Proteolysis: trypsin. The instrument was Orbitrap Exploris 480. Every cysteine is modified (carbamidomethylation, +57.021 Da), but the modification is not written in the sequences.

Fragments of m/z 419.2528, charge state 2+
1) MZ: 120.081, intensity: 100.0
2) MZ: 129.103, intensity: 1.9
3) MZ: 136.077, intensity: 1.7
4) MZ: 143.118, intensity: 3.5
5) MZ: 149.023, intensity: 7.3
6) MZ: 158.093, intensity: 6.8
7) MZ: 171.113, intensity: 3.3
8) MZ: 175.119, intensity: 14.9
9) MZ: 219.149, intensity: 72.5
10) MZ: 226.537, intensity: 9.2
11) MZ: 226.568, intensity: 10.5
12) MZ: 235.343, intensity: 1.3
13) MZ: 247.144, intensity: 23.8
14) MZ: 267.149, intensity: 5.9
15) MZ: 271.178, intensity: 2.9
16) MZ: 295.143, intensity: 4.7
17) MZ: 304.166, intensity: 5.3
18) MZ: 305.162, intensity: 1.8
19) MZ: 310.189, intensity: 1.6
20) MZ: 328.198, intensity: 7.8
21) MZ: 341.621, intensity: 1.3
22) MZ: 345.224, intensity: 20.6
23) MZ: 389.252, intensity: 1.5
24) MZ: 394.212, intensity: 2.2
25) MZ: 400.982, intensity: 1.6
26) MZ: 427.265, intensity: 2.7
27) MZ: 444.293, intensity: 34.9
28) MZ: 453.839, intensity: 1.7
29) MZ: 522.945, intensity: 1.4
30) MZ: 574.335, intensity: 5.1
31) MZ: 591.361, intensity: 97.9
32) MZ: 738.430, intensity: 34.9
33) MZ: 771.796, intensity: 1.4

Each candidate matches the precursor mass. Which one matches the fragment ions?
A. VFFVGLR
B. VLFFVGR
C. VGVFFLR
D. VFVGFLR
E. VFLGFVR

Answer: A, VFFVGLR. Matched b and y ions by option: 7 for A, 2 for B, 2 for C, 4 for D and 4 for E.

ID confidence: secure
Identified fragments:
120.081	Imm-F
143.118	int(GL-CO)
158.093	y(1)-NH3
171.113	int(GL)
175.119	y(1)
219.149	a(2)
247.144	b(2)
267.149	int(FF-CO)
271.178	y(2)-NH3
295.143	int(FF)
304.166	int(FVG)
328.198	y(3)-NH3
345.224	y(3)
394.212	b(3)
427.265	y(4)-NH3
444.293	y(4)
574.335	y(5)-NH3
591.361	y(5)
738.430	y(6)